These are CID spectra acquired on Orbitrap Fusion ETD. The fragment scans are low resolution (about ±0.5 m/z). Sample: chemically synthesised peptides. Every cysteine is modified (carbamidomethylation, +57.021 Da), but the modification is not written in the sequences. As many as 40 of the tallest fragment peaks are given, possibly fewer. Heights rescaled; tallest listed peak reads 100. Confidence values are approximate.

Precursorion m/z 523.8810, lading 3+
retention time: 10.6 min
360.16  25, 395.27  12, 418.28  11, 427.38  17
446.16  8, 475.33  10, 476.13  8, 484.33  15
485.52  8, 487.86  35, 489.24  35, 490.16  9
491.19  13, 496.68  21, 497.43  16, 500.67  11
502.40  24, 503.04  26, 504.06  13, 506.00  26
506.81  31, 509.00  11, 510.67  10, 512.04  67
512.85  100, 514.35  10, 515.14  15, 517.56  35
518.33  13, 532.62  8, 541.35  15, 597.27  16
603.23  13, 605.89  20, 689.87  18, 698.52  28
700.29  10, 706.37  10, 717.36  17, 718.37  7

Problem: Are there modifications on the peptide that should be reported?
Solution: Affirmative: oxidation on M7.

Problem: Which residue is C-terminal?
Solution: R (arginine).

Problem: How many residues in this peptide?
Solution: It has 13 residues.

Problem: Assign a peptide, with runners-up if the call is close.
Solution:
1) SSYHCAM[+15.9949]NNENAR, 99%

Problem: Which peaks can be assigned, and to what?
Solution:
mz,ion
360.16,y3
489.24,y4
603.23,y5
717.36,y6
706.37,b6
427.38,b7^2+
484.33,b8^2+
541.35,b9^2+
605.89,b10^2+
475.33,b4 or b8-H2O^2+
698.52,y11^2+ or b12^2+
490.16,y4 isotope
718.37,y6 isotope

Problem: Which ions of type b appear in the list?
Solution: b6, b7, b8, b9 and b10.

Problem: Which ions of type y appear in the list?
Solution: y3, y4, y5 and y6.

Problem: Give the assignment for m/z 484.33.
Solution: The peak at m/z 484.33 is assigned to b8^2+, which represents the first 8 residues (SSYHCAMN), charge 2+.